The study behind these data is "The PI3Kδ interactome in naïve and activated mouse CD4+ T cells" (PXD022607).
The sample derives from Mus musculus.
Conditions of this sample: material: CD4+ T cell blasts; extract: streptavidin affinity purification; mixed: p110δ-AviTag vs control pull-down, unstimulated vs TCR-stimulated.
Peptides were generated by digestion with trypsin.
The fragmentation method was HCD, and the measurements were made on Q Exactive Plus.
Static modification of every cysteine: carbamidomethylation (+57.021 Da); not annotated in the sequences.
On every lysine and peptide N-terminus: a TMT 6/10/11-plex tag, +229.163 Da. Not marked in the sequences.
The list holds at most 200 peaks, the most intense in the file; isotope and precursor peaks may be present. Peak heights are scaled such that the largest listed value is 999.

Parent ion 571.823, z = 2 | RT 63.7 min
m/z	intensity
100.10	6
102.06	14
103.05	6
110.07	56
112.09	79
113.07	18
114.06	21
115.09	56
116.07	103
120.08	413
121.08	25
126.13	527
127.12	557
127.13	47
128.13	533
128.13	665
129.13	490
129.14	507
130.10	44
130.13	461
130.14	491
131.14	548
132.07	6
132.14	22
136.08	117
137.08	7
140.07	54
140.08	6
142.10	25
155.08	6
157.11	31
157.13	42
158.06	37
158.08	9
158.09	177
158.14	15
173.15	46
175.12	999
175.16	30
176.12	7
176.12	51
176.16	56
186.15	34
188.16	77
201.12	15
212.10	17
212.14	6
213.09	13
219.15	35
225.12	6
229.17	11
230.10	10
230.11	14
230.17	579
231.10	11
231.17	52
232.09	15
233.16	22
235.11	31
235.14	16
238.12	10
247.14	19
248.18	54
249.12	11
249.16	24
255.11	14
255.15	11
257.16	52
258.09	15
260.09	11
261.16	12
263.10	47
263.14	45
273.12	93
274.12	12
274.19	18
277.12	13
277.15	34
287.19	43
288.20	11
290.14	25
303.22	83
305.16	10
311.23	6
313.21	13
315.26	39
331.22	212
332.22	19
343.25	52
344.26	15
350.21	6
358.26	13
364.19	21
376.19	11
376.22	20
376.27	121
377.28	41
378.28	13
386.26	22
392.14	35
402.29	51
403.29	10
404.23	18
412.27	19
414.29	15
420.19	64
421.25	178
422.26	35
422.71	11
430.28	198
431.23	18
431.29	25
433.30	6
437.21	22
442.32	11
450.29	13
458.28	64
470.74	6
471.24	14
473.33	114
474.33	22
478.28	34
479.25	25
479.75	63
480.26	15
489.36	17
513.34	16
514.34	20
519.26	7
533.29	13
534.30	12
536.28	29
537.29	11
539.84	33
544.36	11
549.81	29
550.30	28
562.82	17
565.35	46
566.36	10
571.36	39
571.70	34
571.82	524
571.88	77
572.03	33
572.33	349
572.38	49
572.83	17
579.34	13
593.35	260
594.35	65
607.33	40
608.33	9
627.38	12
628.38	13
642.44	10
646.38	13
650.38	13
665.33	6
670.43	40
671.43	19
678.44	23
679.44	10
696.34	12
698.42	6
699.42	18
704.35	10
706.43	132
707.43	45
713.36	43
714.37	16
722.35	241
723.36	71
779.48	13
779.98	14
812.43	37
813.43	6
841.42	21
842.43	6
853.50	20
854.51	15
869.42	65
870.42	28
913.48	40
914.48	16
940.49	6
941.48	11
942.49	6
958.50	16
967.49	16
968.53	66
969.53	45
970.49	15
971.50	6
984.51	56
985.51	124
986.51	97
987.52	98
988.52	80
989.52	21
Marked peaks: 175.12 is y1; 290.14 is y2; 437.21 is y3; 550.30 is y4; 713.36 is y5; 812.43 is y6; 331.22 is b1; 430.28 is b2; 593.35 is b3; 706.43 is b4; 853.50 is b5; 968.53 is b6; 157.11 is y1-H2O; 158.09 is y1-NH3; 273.12 is y2-NH3; 420.19 is y3-NH3; 696.34 is y5-NH3; 412.27 is b2-H2O; 303.22 is a1; 402.29 is a2; 565.35 is a3; 678.44 is a4; 562.82 is precursor-H2O²⁺; 571.82 is precursor²⁺; 233.16 is int. LF-CO; 235.11 is int. FD-CO; 235.14 is int. VY-CO; 249.16 is int. YL-CO; 261.16 is int. LF; 263.10 is int. FD; 263.14 is int. VY; 277.15 is int. YL; 376.19 is int. LFD; 376.22 is int. VYL; 112.09 is imm(R-NH3); 120.08 is imm(F); 136.08 is imm(Y); 230.17 is tag ion; 126.13 is reporter ion; 127.12 is reporter ion; 127.13 is reporter ion; 128.13 is reporter ion; 128.13 is reporter ion; 129.13 is reporter ion; 129.14 is reporter ion; 130.13 is reporter ion; 130.14 is reporter ion; 131.14 is reporter ion; 121.08 is imm(F) 13C; 132.14 is reporter ion 13C; 137.08 is imm(Y) 13C; 176.12 is y1 13C; 231.17 is tag ion 13C; 274.12 is y2-NH3 13C; 332.22 is b1 13C; 403.29 is a2 13C; 431.29 is b2 13C; 566.36 is a3 13C; 572.33 is precursor²⁺ 13C; 572.83 is precursor²⁺ 13C2; 594.35 is b3 13C; 679.44 is a4 13C; 707.43 is b4 13C; 714.37 is y5 13C; 813.43 is y6 13C; 854.51 is b5 13C; 969.53 is b6 13C
Best hit: TVYLFDR - 0.99
Intensity explained: 72% | Cleavages seen: 6 of 6 | Residues the ladder does not order: none